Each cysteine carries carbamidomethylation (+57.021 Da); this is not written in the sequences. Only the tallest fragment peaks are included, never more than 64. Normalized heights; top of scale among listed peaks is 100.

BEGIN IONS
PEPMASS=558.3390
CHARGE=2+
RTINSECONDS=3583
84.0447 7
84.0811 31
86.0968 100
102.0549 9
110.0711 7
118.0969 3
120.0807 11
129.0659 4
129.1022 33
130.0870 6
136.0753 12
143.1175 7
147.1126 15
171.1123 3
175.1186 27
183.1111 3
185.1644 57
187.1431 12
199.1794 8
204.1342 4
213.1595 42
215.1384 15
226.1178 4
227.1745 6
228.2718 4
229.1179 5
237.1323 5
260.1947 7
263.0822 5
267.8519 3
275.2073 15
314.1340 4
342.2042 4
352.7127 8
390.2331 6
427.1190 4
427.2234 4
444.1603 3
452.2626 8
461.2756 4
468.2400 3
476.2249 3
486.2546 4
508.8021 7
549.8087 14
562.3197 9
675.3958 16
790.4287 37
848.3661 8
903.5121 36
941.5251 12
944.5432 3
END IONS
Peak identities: {"147.1126": "y1 +K", "275.2073": "y2 +K", "390.2331": "y3 +D", "461.2756": "y4 +A", "562.3197": "y5 +T", "675.3958": "y6 +L", "790.4287": "y7 +D", "903.5121": "y8 +I", "452.2626": "y8(2+)", "508.8021": "y9(2+) +L", "213.1595": "b2 +VL", "129.1022": "y1-H2O", "130.0870": "y1-NH3", "185.1644": "a2", "187.1431": "internal LT-CO", "199.1794": "internal LI-CO", "215.1384": "internal LT", "227.1745": "internal LI", "229.1179": "internal ID", "342.2042": "internal LID", "84.0811": "Imm-K-NH3", "86.0968": "Imm-L/I"}
Peptide call: VLIDLTADKK (high, 99%)
Modified residues: none
Elemental formula: C50H90N12O16
Error: +3.3 ppm
Matched intensity: 71%
Cleavages seen: 9 of 9
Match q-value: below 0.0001
Protein: Cell division protein FtsX (BATR1942_15515, A0ABN3ZID1)
Position in protein: 62-71
Measured neutral mass: 1114.663 Da

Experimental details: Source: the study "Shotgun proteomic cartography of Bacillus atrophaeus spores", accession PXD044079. The sample was obtained from Bacillus atrophaeus ATCC 9372. The sample: strain: ATCC 9372; material: spores; extract: SDS-PAGE single band, trypsin digest. Digestion of the proteins employed trypsin. Run on Q Exactive HF.